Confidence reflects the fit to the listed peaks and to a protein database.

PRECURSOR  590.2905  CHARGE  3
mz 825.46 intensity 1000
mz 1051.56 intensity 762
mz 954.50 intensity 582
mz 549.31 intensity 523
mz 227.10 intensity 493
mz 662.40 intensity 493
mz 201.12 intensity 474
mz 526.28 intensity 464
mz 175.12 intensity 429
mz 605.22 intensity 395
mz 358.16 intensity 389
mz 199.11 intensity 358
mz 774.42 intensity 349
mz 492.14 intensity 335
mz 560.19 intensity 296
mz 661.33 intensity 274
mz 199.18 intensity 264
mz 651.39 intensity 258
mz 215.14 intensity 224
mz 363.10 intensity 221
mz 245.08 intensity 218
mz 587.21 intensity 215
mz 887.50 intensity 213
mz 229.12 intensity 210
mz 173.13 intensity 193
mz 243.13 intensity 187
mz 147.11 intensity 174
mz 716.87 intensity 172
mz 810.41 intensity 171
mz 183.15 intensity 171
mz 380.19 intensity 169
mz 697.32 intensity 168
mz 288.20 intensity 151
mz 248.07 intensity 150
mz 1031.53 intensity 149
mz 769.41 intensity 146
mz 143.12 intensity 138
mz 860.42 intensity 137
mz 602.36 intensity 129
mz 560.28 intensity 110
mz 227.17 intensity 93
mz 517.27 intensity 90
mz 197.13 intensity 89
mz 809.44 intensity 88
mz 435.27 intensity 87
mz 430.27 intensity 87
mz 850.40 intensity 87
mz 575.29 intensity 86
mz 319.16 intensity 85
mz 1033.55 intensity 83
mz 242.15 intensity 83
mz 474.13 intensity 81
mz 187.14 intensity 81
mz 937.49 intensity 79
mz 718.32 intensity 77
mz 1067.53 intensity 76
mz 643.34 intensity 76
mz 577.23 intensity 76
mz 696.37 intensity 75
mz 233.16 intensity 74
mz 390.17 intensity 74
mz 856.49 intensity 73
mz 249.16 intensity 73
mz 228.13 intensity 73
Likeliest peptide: SC(cam)DELIPEYLNFIR (99%)
PTMs: carbamidomethylation on C2
Elemental formula: C79H121N19O25S
Error: -0.3 ppm
Intensity explained: 62%
Bonds covered: 12 of 13
Protein: Heat shock protein HSP 90-beta (HSP90AB1, P08238)
Position in protein: 365-378
Observed mass: 1767.850 Da
Residues the ladder does not order: S1-C2
Marked peaks:
825.46: y6
1051.56: y8
954.50: y7
549.31: y4
227.10: PE internal
662.40: y5
526.28: y8++
175.12: y1
605.22: b5
358.16: DEL internal
199.11: PE-CO internal
492.14: b4
199.18: LI-CO internal
215.14: EL-CO internal
363.10: b3
245.08: DE internal
587.21: b5-H2O
243.13: EL internal
288.20: y2
248.07: b2
227.17: LI internal
517.27: y8-H2O++
435.27: y3
1033.55: y8-H2O
474.13: b4-H2O
937.49: y7-NH3
718.32: b6
577.23: a5
390.17: PEY internal
228.13: LN internal

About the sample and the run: The sample was taken from Homo sapiens. Sample conditions: strain: NB4; material: cells; medium: RPMI-1640; method: label-free nanoLC-MS/MS, Q Exactive, Top10 HCD. Fragment ions were generated by HCD.